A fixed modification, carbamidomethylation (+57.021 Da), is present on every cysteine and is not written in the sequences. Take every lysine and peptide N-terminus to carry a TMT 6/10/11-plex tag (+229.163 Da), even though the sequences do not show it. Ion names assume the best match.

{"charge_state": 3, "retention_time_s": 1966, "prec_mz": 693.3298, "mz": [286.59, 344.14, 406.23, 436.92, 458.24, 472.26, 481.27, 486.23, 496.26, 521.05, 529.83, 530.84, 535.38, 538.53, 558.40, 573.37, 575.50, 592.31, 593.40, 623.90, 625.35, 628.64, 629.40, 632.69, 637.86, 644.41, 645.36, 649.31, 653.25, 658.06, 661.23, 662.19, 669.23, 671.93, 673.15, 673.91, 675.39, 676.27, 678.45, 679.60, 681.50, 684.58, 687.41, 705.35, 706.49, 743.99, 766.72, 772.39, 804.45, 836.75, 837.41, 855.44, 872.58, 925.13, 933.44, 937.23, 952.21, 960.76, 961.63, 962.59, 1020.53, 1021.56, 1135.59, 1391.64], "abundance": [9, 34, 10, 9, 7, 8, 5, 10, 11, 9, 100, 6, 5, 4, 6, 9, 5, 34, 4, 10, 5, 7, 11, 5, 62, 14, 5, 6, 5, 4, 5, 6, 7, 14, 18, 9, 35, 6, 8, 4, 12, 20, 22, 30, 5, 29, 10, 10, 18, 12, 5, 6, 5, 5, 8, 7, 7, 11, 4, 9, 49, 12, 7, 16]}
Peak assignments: y3 = 406.23 | y4 = 535.38 | y5 = 592.31 | y6 = 705.35 | y7 = 804.45 | y8 = 933.44 | y9 = 1020.53 | y10 = 1135.59 | y13 = 1391.64 | b3++ = 286.59 | b4++ = 344.14 | b6 = 872.58 | b6++ = 436.92 | b7++ = 472.26 | b8++ = 529.83 | b9++ = 573.37 | b10++ = 637.86 | b12++ = 743.99 | b13++ = 772.39 | b14++ = 836.75 | y8-H2O++ = 458.24 | b6-NH3 = 855.44 | b8-H2O++ = 521.05 | b11-H2O++ = 678.45 | y5 iso1 = 593.40 | y6 iso1 = 706.49 | y9 iso1 = 1021.56
What it could be:
1. ARDDGQADSEVLGECAR 0.99
Molecular formula: C79[13C]4H137N26[15N]O33S
Backbone bonds with an ion: 11 of 16
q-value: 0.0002
Protein's organism: Homo sapiens
Observed mass: 2076.968 Da
Order not shown by the fragments: A1-D3, G5-Q6, C15-R17

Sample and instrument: The sample was obtained from Homo sapiens. Conditions of this sample: fraction: 2. Digestion: trypsin. Acquired on Orbitrap Fusion Lumos with CID. Fragments were measured at unit resolution, so match them within 0.5 m/z.